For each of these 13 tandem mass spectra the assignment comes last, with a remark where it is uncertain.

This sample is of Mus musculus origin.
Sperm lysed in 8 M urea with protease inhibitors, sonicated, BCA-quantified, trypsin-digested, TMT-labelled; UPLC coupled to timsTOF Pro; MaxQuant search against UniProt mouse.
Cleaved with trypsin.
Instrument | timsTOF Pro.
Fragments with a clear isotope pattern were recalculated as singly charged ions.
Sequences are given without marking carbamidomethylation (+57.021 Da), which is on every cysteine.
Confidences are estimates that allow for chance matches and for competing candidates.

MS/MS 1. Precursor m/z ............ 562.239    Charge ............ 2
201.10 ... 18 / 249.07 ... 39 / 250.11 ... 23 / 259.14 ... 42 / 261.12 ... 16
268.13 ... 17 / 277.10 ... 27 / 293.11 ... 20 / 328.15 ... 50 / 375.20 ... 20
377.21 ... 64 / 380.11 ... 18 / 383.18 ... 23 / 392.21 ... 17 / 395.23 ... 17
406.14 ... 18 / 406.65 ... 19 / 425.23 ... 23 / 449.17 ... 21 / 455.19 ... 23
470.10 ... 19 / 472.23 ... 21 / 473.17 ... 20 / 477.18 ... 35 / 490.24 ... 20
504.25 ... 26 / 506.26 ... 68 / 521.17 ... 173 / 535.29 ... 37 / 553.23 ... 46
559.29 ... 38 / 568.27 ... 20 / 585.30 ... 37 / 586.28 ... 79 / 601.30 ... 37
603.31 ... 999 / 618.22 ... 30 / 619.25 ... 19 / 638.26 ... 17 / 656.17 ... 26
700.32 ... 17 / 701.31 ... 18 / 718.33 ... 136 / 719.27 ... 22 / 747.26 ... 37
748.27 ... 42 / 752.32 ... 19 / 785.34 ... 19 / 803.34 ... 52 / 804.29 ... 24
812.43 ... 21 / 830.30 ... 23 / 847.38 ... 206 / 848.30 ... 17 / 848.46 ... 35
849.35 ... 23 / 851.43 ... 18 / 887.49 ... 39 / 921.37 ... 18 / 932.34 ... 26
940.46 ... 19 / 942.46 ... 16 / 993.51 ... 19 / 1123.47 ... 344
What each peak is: none made
Likeliest peptide: unidentified

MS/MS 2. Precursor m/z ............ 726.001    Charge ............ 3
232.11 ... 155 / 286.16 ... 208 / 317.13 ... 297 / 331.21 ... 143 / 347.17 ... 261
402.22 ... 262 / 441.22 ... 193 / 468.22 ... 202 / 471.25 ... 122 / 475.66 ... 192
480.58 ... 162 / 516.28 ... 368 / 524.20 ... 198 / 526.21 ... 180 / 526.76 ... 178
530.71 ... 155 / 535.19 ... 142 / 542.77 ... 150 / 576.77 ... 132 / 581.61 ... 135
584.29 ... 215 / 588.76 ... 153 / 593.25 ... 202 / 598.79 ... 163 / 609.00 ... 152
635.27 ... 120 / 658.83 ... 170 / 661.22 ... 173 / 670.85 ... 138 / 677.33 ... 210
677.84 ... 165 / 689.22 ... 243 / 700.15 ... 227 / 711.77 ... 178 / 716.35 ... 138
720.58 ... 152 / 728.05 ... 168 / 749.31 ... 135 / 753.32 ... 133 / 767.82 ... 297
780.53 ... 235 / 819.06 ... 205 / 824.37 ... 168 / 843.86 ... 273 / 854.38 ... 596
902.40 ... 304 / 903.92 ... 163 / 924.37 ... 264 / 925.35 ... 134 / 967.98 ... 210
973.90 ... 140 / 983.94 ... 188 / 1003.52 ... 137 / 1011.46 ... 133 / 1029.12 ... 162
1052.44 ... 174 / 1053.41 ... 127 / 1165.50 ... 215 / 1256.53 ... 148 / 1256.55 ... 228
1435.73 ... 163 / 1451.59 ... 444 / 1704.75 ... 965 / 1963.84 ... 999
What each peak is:
317.13: int. CVG
516.28: y4
593.25: y9++
767.82: y12++
824.37: y13++
843.86: y14-H2O++
902.40: y15++
973.90: y16-NH3++
1256.55: y10
1704.75: y14
1963.84: y16
Likeliest peptide: VICVGLN(deam)YADHCQEQNVR
Confidence: medium

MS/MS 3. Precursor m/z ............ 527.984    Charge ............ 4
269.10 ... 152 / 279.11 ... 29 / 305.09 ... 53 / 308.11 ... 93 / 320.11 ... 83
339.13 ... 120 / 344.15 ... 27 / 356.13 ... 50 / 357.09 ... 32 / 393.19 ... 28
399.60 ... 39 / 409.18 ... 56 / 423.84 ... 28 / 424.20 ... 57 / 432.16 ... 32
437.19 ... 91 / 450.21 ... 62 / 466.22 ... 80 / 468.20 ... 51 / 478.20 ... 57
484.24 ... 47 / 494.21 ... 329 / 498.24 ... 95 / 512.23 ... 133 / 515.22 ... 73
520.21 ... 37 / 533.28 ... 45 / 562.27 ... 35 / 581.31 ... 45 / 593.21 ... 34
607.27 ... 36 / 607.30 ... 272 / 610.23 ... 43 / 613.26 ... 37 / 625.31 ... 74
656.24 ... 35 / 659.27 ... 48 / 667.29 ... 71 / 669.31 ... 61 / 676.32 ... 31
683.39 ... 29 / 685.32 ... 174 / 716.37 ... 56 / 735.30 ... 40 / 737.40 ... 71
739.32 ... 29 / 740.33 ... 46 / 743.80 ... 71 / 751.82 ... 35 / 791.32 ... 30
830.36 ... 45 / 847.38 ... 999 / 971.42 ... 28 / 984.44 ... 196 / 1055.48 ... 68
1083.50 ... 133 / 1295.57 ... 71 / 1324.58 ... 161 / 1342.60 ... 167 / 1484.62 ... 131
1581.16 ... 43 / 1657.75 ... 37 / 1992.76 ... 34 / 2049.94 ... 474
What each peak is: none made
Likeliest peptide: none found

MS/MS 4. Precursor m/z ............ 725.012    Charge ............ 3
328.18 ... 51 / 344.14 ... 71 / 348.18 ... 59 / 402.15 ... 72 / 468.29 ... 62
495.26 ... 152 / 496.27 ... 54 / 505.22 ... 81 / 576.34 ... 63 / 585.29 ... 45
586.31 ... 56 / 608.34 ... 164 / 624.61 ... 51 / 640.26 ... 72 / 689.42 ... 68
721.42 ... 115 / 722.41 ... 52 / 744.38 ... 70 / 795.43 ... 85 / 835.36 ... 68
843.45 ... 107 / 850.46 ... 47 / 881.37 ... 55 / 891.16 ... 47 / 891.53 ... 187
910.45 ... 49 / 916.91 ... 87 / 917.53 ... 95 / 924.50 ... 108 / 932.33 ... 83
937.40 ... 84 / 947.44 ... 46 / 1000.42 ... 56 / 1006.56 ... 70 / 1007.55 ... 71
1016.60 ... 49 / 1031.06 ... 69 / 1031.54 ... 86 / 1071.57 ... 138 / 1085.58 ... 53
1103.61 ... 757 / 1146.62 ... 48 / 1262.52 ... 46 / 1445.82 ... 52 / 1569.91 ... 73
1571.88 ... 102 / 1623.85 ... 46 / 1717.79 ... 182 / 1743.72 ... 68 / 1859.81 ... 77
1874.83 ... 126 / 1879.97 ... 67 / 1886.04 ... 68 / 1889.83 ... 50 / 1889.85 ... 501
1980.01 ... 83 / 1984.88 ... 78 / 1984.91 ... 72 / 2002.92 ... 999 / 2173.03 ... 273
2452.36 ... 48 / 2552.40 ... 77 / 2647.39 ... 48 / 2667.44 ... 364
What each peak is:
402.15: b8++
640.26: b12++
795.43: y7
835.36: b16++
916.91: y16++
932.33: b9
1717.79: y15
1889.83: y17
1984.91: y18-H2O
2002.92: y18
2173.03: parent
Likeliest peptide: AVIGDHGDEIFSVFGSPFLK + a calcium ion in place of two protons (+37.947 Da) (site open)
Confidence: low

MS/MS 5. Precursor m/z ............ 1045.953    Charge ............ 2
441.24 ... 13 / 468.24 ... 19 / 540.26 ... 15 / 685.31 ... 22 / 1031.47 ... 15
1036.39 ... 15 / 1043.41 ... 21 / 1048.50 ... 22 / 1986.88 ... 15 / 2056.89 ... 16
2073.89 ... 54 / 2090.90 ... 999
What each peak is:
468.24: y4
685.31: b7
1031.47: b10-NH3
1043.41: y9
1048.50: b10
2090.90: parent
Likeliest peptide: PSGNLTDTYVQDCGDGTYK
Confidence: low

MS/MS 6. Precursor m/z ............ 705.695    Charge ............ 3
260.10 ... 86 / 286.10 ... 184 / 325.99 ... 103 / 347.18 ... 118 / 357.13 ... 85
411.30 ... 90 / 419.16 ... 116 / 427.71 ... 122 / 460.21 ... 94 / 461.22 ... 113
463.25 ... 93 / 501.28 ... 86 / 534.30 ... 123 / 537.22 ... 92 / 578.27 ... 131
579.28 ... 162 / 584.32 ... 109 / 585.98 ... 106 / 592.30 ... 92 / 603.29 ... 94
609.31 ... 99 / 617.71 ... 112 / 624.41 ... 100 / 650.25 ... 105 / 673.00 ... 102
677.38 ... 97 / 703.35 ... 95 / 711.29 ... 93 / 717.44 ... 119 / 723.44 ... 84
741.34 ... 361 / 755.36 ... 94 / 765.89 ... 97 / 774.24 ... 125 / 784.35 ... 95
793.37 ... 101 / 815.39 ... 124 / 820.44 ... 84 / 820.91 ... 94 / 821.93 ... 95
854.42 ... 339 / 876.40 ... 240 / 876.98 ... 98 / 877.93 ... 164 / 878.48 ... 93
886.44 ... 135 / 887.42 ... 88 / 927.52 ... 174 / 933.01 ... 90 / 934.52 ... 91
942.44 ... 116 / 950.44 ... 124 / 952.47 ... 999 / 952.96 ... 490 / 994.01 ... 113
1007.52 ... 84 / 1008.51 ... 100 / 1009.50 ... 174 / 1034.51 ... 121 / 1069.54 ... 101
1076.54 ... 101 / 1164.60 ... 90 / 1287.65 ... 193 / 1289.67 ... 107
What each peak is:
427.71: y7++
463.25: y4
578.27: y5
741.34: y6
854.42: y7
877.93: y15-NH3++
886.44: y15++
1008.51: y17++
1034.51: b9
Likeliest peptide: VLMDQLQALQVLYDTSQK with a sodium ion in place of a proton (+21.982 Da) (unlocalised)
Confidence: low

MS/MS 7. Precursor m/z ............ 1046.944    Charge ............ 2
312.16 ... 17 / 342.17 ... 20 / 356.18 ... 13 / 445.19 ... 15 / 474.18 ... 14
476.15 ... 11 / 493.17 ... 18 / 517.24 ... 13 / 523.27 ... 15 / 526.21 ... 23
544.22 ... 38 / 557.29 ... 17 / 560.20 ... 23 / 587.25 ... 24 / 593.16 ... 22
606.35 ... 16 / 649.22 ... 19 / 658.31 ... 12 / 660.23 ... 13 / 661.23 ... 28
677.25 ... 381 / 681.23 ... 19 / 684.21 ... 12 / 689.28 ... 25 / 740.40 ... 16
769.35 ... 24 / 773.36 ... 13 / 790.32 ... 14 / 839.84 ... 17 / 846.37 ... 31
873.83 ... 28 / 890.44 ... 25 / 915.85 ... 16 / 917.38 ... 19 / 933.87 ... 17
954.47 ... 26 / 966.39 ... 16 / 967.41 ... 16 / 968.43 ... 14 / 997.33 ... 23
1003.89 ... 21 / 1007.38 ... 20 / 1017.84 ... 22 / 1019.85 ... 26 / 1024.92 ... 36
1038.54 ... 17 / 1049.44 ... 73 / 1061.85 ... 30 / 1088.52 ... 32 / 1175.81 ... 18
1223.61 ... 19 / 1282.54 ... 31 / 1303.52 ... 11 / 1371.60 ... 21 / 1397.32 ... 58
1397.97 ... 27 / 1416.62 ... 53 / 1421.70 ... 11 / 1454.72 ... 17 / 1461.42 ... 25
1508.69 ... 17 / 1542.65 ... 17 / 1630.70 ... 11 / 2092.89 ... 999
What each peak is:
476.15: y4-NH3
493.17: y4
649.22: b6
660.23: y6-NH3
677.25: y6
790.32: y7
1303.52: b12
1416.62: b13
1542.65: y14-NH3
1630.70: y15
Likeliest peptide: SSCQADGKWDPAIPSCQAD
Confidence: low

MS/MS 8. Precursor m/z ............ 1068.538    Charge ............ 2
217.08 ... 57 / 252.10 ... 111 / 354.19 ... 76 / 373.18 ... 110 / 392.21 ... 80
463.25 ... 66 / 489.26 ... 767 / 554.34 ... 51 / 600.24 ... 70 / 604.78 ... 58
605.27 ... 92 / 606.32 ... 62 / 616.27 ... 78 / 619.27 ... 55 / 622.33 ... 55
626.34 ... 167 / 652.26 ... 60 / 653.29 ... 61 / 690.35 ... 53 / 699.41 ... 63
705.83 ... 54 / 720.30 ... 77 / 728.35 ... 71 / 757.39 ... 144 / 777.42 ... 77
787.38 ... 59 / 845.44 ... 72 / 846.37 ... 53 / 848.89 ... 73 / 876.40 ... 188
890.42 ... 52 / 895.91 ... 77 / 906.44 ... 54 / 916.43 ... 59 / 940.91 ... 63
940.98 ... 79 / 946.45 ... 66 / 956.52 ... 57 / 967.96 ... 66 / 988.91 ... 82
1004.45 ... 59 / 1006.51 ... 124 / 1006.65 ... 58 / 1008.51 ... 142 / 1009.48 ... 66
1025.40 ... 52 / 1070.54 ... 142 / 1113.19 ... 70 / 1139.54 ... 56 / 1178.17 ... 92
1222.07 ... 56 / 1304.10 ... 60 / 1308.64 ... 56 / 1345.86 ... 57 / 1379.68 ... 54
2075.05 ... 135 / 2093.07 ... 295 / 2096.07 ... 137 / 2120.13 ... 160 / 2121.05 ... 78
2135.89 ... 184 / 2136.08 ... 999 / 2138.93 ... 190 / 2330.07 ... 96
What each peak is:
392.21: y4
489.26: y5
626.34: b6
690.35: y13++
757.39: b7
1006.51: y10
1308.64: y12
1379.68: y13
Likeliest peptide: IVGLDQMAK(carb)MTESSLPSASK
Confidence: very low

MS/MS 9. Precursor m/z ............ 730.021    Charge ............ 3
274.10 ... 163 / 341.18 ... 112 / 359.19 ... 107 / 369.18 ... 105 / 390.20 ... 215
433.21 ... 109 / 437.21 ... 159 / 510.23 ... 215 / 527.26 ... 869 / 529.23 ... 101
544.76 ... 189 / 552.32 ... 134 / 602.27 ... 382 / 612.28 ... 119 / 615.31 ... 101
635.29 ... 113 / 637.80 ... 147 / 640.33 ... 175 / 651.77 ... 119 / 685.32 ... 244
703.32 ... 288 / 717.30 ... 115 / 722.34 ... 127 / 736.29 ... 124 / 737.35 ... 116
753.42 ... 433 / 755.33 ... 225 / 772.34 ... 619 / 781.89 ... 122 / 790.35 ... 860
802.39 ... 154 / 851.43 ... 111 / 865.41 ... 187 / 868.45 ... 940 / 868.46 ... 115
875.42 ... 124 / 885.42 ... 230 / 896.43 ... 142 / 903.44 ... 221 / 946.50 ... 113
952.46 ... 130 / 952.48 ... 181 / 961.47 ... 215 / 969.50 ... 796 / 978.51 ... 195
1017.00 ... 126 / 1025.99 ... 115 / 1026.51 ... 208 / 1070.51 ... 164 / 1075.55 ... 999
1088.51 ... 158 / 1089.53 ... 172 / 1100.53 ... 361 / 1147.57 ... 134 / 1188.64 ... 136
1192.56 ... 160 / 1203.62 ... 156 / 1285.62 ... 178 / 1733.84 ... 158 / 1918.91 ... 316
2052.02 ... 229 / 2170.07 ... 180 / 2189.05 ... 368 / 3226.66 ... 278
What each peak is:
390.20: y3
510.23: y4-NH3
527.26: y4
544.76: b10++
602.27: b5
640.33: y5
685.32: b6-H2O
703.32: b6
753.42: y6
772.34: b7-H2O
790.35: b7
851.43: y7-NH3
868.45: y7
885.42: b8-H2O
903.44: b8
952.46: y8-NH3
969.50: y8
1017.00: y18-H2O++
1025.99: y18++
1070.51: b10-H2O
1088.51: b10
1100.53: y9
1285.62: y11
1733.84: y15
Likeliest peptide: HP(ox)GFFTSIGQMTDLIHNEK
Confidence: high
Modifications: oxidation on P2

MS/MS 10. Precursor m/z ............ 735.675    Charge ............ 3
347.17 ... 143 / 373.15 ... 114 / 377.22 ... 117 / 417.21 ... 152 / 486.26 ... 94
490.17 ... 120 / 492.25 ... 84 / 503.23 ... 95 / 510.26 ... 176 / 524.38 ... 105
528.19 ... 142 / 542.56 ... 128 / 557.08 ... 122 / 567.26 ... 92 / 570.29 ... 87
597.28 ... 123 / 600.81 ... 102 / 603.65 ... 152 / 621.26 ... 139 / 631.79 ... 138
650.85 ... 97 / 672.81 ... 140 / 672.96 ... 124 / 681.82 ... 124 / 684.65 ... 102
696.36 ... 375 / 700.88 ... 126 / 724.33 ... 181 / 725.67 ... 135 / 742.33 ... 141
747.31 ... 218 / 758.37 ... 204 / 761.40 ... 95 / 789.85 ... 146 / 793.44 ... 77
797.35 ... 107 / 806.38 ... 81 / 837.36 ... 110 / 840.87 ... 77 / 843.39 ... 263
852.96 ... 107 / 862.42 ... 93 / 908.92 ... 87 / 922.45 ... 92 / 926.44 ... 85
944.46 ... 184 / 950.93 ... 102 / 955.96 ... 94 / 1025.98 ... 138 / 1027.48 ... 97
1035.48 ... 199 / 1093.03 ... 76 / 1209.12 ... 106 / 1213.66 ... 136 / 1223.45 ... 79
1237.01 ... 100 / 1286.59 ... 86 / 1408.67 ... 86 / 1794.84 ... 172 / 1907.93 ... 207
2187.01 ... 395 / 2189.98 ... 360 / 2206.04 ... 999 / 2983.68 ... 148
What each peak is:
417.21: b7++
492.25: y4-H2O
503.23: b9++
510.26: y4
567.26: b10++
597.28: b5
672.81: b12-H2O++
681.82: b12++
696.36: b6
843.39: y7
926.44: y8-H2O
944.46: y8
1025.98: y18-NH3++
1794.84: y16
1907.93: y17
Likeliest peptide: HCISVVHN(deam)GQQTAFDFTSR
Confidence: fairly high
Modifications: deamidation on N8

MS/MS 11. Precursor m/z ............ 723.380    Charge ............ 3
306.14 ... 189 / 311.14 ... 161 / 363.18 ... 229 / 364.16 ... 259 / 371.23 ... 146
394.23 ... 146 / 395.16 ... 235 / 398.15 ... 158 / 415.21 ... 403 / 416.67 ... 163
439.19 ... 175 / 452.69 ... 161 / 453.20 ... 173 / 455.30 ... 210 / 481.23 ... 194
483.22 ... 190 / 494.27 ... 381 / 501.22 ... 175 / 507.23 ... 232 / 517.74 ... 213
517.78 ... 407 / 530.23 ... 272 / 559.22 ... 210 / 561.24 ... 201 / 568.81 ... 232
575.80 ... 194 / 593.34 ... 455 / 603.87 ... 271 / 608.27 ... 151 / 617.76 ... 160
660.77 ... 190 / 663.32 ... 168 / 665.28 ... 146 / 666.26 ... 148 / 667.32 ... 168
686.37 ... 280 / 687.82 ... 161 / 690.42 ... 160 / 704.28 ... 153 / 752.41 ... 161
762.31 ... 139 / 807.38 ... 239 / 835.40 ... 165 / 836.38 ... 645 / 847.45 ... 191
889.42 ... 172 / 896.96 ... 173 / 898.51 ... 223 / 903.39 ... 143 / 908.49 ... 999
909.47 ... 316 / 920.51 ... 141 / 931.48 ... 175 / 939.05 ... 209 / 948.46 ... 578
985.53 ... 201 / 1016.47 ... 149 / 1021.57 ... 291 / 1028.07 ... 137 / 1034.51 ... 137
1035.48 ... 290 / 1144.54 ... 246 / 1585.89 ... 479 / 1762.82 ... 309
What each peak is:
363.18: y3-H2O
364.16: y3-NH3
494.27: y4
593.34: y5
903.39: b9-H2O
908.49: y8
1016.47: b10-H2O
1021.57: y9
Likeliest peptide: AQPETSYSGLLIDSLVLQPH
Confidence: low

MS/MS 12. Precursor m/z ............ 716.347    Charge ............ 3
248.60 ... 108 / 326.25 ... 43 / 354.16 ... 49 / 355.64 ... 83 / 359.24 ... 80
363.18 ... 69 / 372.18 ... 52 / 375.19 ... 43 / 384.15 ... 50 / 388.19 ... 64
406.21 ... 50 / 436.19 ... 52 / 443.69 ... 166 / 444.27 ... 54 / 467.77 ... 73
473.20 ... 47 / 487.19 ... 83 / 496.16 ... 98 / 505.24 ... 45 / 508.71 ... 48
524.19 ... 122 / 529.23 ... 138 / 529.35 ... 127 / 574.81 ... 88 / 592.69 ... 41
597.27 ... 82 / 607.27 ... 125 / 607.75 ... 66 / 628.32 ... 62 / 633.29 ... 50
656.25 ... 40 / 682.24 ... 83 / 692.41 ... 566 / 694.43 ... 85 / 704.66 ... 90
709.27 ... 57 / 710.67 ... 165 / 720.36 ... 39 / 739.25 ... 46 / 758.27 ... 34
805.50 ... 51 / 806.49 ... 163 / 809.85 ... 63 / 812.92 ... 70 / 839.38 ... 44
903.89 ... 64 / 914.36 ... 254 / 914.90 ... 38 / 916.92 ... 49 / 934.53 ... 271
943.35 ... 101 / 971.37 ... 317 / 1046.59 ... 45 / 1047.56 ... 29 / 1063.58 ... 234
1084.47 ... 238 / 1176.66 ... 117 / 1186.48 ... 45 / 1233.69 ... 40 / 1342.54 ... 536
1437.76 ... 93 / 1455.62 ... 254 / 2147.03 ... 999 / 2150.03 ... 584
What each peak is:
354.16: int. LEE-H2O
355.64: b5++
359.24: y3
372.18: int. LEE
384.15: b6++
467.77: y8++
524.19: b4
529.35: y5
607.27: b10++
692.41: y6
710.67: parent-NH3+++
805.50: y7
809.85: b13++
914.36: b7
934.53: y8
971.37: b8
1063.58: y9
1084.47: b9
1176.66: y10
1233.69: y11
1342.54: b11
1437.76: y13
1455.62: b12
2147.03: parent
Likeliest peptide: M(ox)E(-h2o)QHWGFGLEELYGLALR
Confidence: medium

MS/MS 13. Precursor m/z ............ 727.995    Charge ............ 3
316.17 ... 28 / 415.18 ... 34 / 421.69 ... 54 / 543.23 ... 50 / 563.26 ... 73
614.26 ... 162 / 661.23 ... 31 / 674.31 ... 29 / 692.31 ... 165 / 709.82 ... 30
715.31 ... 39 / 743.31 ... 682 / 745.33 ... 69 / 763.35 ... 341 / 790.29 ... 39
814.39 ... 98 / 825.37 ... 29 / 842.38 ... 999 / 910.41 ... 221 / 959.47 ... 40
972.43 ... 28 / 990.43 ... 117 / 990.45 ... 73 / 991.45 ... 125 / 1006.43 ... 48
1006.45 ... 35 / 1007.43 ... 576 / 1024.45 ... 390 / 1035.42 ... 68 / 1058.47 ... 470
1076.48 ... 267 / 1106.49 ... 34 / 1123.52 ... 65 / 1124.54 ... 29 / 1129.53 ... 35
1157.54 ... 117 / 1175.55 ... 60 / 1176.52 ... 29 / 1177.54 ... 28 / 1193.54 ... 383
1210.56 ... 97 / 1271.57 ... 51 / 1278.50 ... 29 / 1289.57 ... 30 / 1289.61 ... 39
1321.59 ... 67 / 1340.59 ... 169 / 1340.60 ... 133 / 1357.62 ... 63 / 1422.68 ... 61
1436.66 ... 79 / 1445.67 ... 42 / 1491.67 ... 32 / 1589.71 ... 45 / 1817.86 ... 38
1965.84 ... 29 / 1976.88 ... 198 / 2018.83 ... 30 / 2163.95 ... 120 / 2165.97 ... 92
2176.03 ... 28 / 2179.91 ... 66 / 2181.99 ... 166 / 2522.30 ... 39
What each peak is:
415.18: b3
421.69: b7++
543.23: b4
563.26: y5
614.26: b5
674.31: y6-H2O
692.31: y6
743.31: b6
745.33: y7-H2O
763.35: y7
814.39: a7
842.38: b7
910.41: y8
972.43: b8-NH3
1007.43: y9
1058.47: b9-H2O
1076.48: b9
1106.49: y10
1157.54: b10-H2O
1175.55: b10
1176.52: y11-NH3
1193.54: y11
1340.60: y12
2018.83: b18-NH3
Likeliest peptide: NHYQAEVFSVN(-nh3)FAESEEAK
Confidence: medium